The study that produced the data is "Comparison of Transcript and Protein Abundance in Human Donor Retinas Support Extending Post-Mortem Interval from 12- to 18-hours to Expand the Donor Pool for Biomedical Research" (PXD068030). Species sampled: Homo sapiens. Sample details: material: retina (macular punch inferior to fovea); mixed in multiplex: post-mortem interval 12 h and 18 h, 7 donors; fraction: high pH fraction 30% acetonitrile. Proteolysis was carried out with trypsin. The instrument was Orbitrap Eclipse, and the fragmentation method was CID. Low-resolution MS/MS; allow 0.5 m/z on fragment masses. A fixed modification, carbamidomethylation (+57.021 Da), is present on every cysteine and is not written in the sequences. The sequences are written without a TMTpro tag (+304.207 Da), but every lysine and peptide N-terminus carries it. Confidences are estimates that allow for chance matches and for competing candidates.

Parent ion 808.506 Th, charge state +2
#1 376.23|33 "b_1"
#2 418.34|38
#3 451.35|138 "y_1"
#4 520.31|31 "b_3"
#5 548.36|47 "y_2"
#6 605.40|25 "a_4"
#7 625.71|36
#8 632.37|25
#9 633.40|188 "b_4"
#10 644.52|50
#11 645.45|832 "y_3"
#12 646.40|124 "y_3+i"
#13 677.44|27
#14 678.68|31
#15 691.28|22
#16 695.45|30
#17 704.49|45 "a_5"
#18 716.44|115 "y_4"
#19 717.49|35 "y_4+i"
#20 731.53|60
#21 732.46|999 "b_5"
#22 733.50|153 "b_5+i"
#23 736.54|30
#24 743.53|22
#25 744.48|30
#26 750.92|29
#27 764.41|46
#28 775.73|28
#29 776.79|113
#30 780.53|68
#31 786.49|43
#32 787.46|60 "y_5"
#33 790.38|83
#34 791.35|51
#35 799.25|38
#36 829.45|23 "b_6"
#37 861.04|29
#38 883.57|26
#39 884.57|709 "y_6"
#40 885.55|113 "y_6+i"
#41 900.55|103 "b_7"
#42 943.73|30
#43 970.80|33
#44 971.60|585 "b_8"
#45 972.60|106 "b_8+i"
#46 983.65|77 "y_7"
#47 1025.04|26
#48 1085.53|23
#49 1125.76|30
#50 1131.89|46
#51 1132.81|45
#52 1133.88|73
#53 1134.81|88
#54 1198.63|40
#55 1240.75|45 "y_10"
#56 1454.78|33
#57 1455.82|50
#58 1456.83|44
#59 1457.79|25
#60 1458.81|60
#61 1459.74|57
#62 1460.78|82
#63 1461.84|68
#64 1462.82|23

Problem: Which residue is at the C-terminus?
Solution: Lysine [K].

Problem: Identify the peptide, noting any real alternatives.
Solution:
1) ASGLVPAAPPK [99%]

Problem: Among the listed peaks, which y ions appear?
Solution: y1, y2, y3, y4, y5, y6, y7 and y10.

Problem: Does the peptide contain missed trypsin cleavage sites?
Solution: No missed sites.

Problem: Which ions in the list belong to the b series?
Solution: b1, b3, b4, b5, b6, b7 and b8.

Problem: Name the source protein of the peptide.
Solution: Microtubule-associated protein 4 (MAP4, P27816), residues 744 to 754.